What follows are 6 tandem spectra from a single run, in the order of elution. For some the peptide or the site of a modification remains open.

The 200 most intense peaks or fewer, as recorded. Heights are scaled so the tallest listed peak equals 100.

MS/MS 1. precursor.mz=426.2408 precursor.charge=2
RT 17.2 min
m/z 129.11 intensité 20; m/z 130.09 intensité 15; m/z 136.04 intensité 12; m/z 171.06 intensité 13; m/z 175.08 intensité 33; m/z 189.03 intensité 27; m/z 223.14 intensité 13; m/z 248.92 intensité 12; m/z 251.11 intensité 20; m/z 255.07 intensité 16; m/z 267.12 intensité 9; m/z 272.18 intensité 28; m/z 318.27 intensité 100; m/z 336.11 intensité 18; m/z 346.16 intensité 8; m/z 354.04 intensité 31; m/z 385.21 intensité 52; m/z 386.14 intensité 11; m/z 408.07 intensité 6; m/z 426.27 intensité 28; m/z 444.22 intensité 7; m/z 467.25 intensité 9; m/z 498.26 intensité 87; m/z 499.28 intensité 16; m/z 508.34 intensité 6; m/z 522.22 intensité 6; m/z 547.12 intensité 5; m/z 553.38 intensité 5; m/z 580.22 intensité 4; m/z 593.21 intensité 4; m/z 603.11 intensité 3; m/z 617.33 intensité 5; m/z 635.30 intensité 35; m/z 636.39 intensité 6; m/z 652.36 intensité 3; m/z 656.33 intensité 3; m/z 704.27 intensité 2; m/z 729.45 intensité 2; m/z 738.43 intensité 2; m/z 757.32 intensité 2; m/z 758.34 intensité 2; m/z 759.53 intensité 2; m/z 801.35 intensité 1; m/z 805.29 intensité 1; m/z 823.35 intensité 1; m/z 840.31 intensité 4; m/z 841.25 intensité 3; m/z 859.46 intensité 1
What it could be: {"SEHLLPR": "99%"}
Chemical formula: C37H62N12O11; Calculated monoisotopic mass: 850.4661 Da; Intensity explained: 68%; Bond coverage: 5 of 6
Peak labels: y1+ at 175.08, a2+ at 189.03, y2-NH3+ at 255.07, y2+ at 272.18, y5++ at 318.27, b3-H2O+ at 336.11, b3+ at 354.04, y3+ at 385.21, y3+ M+1 at 386.14, b4+ at 467.25, y4+ at 498.26, y4+ M+1 at 499.28, b5+ at 580.22, y5-H2O+ at 617.33, y5+ at 635.30, y5+ M+1 at 636.39

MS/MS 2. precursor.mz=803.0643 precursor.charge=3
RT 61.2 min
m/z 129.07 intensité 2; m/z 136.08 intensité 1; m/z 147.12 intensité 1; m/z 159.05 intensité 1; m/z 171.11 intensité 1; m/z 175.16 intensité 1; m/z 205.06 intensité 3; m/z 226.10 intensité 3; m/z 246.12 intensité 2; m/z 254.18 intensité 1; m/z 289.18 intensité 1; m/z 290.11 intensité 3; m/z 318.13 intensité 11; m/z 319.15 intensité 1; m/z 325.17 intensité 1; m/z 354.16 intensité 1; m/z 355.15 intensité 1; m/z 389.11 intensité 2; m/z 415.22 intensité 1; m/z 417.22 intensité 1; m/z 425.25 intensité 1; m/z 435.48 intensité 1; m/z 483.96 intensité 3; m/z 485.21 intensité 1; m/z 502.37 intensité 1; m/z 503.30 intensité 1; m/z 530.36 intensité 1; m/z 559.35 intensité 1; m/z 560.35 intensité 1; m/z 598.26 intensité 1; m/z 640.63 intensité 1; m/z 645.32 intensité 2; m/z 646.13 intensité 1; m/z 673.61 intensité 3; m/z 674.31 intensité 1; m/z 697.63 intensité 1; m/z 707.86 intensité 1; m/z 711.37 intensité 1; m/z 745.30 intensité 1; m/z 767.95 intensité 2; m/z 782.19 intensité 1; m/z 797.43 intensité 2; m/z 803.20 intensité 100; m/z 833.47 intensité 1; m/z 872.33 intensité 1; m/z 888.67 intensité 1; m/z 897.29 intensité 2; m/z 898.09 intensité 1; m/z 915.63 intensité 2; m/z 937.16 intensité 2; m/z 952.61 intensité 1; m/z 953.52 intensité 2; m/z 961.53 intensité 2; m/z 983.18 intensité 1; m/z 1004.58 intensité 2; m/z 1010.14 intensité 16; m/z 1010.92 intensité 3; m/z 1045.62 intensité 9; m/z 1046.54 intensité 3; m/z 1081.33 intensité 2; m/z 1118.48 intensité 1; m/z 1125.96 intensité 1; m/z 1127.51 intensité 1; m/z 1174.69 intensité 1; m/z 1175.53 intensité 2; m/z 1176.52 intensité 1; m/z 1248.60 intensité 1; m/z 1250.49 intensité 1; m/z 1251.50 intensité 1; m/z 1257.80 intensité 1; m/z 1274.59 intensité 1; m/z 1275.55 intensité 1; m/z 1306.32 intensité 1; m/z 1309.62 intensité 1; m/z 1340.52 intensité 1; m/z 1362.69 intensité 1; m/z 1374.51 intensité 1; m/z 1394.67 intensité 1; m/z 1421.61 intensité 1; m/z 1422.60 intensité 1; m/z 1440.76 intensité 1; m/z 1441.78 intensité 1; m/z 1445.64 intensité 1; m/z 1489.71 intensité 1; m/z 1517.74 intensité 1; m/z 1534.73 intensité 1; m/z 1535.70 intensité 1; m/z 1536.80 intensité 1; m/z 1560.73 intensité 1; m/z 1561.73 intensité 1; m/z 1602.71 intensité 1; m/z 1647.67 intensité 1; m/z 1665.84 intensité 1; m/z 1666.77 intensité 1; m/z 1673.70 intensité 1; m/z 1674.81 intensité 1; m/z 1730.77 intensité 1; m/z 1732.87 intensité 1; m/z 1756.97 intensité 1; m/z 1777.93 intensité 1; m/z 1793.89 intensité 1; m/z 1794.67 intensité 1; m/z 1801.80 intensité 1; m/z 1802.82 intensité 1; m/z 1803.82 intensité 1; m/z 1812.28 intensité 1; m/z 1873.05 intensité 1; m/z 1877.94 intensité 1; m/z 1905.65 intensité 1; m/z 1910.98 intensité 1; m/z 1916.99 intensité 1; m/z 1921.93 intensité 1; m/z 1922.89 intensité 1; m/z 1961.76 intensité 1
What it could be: {"M(+15.99)GIAPQQMLFVGDSRN(+0.98)DIQAAK": "95%"}
Chemical formula: C102H167N29O34S2; Calculated monoisotopic mass: 2406.1672 Da; Intensity explained: 31%; Bond coverage: 17 of 21
Peak labels: y1-H2O+ at 129.07, y1+ at 147.12, b2+ at 205.06, y3+ at 289.18, a3+ at 290.11, b3+ at 318.13, b4+ at 389.11, y4+ at 417.22, y9++ at 502.37, y5+ at 530.36, y6+ at 645.32, y18+++ at 673.61, y13++ at 711.37, y14++ at 767.95, precursor-H2O+++ at 797.43, y15++ at 833.47, y16++ at 897.29, y17-H2O++ at 952.61, y17++ at 961.53, y18++ at 1010.14, y19++ at 1045.62, y10+ at 1118.48, y11+ at 1175.53, y11+ M+1 at 1176.52, y12+ at 1274.59, y12+ M+1 at 1275.55, y13+ at 1421.61, y13+ M+1 at 1422.60, y14+ at 1534.73, y14+ M+1 at 1535.70, y15+ at 1665.84, y15+ M+1 at 1666.77, y16+ at 1793.89, y17+ at 1921.93, y17+ M+1 at 1922.89

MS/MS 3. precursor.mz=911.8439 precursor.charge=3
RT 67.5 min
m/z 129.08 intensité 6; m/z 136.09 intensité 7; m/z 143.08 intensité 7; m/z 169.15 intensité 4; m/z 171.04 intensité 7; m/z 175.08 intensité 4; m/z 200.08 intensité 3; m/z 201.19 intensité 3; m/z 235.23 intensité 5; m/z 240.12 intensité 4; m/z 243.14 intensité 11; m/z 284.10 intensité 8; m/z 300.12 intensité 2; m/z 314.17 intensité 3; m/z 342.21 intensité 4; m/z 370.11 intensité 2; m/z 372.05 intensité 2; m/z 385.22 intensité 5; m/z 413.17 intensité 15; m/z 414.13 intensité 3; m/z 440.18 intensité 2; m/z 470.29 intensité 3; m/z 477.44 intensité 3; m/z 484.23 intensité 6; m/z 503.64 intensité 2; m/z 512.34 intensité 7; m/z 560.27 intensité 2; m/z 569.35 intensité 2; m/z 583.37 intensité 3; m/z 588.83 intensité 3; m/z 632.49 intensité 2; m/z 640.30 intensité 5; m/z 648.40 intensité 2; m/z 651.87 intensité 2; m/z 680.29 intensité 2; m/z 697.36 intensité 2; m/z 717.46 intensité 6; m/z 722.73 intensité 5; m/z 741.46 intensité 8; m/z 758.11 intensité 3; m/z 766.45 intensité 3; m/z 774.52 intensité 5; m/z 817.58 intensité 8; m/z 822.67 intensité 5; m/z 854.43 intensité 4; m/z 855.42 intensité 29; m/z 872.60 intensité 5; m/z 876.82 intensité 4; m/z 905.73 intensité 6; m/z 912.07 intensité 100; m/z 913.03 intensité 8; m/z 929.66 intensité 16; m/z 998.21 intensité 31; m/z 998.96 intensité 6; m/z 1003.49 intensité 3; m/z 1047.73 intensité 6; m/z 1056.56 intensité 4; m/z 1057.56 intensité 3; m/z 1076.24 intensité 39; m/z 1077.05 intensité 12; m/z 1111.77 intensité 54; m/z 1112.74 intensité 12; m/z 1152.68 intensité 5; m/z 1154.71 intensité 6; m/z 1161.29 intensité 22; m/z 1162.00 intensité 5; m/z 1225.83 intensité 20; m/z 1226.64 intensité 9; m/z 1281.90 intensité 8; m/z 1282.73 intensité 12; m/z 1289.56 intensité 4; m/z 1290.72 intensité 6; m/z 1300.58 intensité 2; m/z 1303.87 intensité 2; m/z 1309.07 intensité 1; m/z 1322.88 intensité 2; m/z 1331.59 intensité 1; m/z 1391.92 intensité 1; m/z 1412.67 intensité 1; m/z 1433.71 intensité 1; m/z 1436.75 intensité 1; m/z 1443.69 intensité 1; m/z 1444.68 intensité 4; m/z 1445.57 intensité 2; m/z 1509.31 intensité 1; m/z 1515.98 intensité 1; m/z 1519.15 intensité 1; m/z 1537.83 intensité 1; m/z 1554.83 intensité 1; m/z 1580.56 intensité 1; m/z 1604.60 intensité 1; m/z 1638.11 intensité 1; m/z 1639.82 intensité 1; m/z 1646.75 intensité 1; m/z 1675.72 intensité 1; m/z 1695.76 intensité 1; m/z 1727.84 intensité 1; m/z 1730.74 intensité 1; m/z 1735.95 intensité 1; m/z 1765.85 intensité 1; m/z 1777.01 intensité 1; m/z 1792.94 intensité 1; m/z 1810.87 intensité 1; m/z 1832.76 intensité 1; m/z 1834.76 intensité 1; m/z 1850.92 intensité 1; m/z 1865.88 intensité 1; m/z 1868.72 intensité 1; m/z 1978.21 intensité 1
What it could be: no reliable match

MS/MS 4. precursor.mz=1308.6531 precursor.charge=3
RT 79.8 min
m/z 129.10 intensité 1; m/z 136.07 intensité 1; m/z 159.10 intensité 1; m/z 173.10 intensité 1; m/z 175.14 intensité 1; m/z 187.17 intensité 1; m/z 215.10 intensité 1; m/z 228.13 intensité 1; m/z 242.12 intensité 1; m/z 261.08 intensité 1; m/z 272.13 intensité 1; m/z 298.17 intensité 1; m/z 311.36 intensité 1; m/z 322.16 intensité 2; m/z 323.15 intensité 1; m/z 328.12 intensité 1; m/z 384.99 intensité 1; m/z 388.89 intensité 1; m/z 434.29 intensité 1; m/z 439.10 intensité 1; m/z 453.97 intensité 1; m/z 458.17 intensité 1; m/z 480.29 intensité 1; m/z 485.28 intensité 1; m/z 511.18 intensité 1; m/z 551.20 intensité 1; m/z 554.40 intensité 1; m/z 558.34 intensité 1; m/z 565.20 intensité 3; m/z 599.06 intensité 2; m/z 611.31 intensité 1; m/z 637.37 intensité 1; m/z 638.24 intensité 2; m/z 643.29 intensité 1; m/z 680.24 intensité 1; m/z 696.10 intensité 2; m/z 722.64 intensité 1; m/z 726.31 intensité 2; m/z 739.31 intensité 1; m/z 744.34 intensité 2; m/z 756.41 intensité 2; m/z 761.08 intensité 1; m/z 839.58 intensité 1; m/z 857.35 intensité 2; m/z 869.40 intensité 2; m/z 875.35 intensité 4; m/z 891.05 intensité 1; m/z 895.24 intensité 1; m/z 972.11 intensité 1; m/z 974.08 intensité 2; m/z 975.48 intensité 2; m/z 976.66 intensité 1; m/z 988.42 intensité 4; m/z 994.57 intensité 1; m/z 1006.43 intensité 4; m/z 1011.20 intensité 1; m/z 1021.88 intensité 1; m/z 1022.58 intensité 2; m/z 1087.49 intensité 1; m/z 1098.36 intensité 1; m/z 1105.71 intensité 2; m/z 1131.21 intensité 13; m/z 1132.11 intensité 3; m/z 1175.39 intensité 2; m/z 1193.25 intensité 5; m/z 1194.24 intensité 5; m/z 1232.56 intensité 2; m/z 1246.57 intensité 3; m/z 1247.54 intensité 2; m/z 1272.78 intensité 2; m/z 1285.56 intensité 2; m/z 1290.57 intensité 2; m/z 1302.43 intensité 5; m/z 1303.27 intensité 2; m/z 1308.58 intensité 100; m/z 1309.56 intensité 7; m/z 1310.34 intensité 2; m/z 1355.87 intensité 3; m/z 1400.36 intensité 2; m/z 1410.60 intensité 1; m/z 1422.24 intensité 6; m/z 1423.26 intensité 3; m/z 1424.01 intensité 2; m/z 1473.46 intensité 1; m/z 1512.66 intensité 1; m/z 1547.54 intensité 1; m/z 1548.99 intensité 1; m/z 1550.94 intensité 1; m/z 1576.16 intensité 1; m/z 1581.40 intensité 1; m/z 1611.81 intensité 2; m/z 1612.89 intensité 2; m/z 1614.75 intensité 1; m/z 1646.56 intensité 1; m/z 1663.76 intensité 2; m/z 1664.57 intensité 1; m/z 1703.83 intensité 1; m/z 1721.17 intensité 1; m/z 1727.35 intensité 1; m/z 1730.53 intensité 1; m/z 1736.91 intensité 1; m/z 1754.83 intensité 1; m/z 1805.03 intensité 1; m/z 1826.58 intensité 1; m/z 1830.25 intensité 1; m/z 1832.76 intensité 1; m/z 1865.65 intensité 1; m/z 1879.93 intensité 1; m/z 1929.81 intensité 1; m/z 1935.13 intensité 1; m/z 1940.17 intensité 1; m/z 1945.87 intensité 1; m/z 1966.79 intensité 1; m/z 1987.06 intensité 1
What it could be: {"WSDGLHQAVEAKEGVEIQNEN(+0.98)QTLASITFQNYFR": "45%", "WSDGLHQAVEAKEGVEIQNENQ(+0.98)TLASITFQNYFR": "15%", "WSDGLHQAVEAKEGVEIQN(+0.98)ENQTLASITFQNYFR": "10%", "WSDGLHQAVEAKEGVEIQNENQTLASITFQNYFR at M+1": "10%"}
Peak labels, assuming the first: imm. Y at 136.07, y1+ at 175.14, y2+ at 322.16, b3+ at 388.89, y3+ at 485.28, y4+ at 599.06, y11++ at 680.24, b6+ at 696.10, b13++ at 726.31, y6-NH3+ at 857.35, b8+ at 895.24, y16++ at 974.08, y7+ at 975.48, y7+ M+1 at 976.66, b9+ at 994.57, y9+ at 1175.39, b22++ at 1232.56, y10+ at 1246.57, y10+ M+1 at 1247.54, precursor-H2O+++ at 1302.43, y27++ at 1550.94, y28++ at 1614.75, b30++ at 1663.76, y14+ at 1703.83, b16+ at 1736.91, y16-NH3+ at 1929.81

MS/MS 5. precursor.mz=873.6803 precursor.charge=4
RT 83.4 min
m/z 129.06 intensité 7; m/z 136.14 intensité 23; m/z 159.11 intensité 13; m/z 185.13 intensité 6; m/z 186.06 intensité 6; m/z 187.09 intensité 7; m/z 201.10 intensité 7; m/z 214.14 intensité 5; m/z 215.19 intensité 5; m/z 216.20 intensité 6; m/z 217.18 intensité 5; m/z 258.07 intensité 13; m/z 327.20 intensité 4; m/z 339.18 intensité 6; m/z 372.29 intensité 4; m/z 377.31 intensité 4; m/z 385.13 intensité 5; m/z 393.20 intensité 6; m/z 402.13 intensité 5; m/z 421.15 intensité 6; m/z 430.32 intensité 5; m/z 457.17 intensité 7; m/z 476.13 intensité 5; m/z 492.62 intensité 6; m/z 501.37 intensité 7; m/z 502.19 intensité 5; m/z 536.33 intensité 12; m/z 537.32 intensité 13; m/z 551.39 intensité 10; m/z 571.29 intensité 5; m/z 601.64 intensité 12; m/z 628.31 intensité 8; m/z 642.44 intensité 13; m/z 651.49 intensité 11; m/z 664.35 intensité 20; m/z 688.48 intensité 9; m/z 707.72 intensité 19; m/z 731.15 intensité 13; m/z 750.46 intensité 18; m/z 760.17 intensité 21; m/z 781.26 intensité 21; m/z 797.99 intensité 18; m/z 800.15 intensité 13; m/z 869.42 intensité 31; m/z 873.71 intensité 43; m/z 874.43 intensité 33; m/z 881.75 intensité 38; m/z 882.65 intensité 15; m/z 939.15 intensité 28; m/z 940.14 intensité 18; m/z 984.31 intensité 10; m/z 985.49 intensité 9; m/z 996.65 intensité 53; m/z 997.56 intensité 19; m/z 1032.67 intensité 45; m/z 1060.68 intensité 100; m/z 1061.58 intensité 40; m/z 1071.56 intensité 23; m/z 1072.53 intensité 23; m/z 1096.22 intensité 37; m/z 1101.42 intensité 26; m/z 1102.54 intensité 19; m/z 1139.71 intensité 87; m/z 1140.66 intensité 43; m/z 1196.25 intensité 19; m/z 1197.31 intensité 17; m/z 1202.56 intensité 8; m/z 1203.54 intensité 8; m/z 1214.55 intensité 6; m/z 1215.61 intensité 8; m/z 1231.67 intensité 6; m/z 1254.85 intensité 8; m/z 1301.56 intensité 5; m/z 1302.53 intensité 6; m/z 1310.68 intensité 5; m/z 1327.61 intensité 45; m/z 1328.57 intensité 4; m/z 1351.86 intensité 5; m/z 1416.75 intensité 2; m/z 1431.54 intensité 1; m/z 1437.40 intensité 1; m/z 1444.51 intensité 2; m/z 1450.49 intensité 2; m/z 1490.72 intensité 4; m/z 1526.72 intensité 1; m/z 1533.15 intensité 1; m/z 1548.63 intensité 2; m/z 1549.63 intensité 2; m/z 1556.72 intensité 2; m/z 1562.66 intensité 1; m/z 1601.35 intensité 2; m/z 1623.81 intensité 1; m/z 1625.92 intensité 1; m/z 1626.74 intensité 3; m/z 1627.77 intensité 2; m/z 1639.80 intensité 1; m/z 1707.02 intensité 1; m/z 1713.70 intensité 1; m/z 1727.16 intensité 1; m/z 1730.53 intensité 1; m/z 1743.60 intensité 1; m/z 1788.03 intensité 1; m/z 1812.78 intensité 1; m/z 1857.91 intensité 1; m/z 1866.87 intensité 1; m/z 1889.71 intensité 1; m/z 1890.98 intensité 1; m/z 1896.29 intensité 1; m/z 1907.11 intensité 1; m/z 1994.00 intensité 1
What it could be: {"ESWQDKVEVLSAGADDYVTK(+42.05)PFHIEEVMAR": "85%"}
Chemical formula: C156H239N39O50S; Calculated monoisotopic mass: 3490.7079 Da; Intensity explained: 50%; Bond coverage: 13 of 29
Peak labels: imm. Y at 136.14, imm. W at 159.11, y3+ at 377.31, b3-H2O+ at 385.13, y4+ at 476.13, b9++ at 551.39, b5-H2O+ at 628.31, b11-H2O++ at 642.44, b11++ at 651.49, y17+++ at 688.48, y18+++ at 707.72, y19+++ at 731.15, y12++ at 750.46, y20+++ at 760.17, y21+++ at 797.99, y13++ or b15-NH3++ at 800.15, precursor-H2O++++ at 869.42, y14++ at 881.75, y15++ at 939.15, y8+ or b8-H2O+ at 984.31, y16++ at 996.65, y18++ at 1060.68, y19++ at 1096.22, b9+ at 1101.42, b9+ M+1 at 1102.54, y20++ at 1139.71, y21++ at 1196.25, b10+ at 1214.55, b22++ at 1254.85, b11+ at 1301.56, b25++ at 1444.51

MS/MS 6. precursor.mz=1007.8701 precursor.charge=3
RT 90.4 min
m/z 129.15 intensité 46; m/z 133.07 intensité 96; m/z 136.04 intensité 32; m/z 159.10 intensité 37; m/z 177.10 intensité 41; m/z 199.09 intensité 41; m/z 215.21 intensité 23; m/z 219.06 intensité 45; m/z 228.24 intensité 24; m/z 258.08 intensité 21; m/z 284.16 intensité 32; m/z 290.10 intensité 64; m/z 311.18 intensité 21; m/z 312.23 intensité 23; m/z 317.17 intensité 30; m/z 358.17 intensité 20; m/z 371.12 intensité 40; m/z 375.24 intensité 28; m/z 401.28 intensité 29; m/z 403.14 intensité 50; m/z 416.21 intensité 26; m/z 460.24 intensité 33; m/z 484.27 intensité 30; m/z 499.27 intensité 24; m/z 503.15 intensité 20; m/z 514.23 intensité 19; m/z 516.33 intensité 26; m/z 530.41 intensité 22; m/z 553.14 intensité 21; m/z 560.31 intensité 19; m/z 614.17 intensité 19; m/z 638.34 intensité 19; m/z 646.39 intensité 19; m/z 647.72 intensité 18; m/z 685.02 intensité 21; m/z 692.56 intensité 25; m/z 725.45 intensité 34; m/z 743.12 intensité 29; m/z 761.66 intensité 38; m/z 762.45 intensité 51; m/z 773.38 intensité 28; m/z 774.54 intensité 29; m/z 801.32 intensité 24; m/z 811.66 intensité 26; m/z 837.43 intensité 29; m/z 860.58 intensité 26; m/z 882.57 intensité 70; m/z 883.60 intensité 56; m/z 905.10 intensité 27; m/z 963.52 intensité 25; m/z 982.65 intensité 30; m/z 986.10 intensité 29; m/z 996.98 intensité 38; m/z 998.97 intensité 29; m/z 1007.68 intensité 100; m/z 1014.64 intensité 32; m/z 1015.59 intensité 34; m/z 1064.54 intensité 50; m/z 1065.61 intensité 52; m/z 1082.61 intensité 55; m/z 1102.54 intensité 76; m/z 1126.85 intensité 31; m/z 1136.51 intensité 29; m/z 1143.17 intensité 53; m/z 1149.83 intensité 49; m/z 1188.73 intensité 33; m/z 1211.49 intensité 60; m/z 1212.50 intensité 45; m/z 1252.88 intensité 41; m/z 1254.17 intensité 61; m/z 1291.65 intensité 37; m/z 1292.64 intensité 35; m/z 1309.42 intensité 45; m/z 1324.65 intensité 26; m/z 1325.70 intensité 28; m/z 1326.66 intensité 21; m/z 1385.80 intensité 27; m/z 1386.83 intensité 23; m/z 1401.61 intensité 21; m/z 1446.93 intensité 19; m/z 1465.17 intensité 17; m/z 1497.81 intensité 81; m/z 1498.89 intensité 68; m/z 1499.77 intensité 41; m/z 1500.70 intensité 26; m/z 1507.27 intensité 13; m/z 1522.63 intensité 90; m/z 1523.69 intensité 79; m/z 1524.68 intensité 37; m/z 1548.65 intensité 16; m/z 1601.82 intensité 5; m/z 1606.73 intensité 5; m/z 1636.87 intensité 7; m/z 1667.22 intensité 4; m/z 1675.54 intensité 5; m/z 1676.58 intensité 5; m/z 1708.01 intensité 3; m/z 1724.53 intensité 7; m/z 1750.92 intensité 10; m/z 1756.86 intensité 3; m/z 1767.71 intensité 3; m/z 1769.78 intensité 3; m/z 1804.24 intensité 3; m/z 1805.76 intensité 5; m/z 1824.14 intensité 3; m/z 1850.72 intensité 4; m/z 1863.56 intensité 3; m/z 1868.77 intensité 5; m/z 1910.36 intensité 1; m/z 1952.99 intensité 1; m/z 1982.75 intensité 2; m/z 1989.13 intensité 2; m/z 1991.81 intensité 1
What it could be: {"FAALLQEGAIKQDIPTLFTDSTEAEAIK at M+1": "99%"}
Chemical formula: C136H218N32O45; Calculated monoisotopic mass: 3019.5754 Da; Intensity explained: 29%; Bond coverage: 14 of 27
Peak labels: y1-H2O+ at 129.15, b2+ at 219.06, b3+ at 290.10, a4+ at 375.24, b4+ at 403.14, y4+ at 460.24, y5-NH3+ at 514.23, b5+ at 516.33, y14++ at 761.66, b7+ at 773.38, y9+ at 963.52, b10+ at 1014.64, y10+ at 1064.54, y11+ at 1211.49, y11+ M+1 at 1212.50, y23++ at 1252.88, y24++ at 1309.42, y12+ at 1324.65, y12+ M+1 at 1325.70, b13+ at 1385.80, b13+ M+1 at 1386.83, y26++ at 1401.61, y14+ at 1522.63, y14+ M+1 at 1523.69, y16+ at 1750.92

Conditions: Peptides were generated by digestion with trypsin. Instrument: Orbitrap Fusion (fragmentation by HCD). Low-resolution MS/MS; allow 0.5 m/z on fragment masses.